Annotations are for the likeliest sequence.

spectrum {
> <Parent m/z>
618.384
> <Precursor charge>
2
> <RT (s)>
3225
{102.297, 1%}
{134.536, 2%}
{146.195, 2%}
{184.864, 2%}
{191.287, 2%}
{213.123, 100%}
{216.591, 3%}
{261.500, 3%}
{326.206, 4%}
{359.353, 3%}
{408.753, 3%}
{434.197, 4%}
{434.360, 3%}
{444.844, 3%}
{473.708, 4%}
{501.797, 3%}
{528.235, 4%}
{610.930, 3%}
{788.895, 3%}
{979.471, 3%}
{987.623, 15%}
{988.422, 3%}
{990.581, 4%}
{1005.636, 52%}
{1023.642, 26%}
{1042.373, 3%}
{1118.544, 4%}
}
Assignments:
- y2, 213.123
- y3, 326.206
- b10-H2O, 1005.636
- b10, 1023.642
What it could be:
* VLTPTLALTLPP | 60%
Observed mass: 1234.753 Da

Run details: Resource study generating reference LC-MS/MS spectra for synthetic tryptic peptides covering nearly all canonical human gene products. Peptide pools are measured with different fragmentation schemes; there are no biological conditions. Conditions of this sample: run type: standard. Fragmentation: HCD. Origin: chemical peptide synthesis.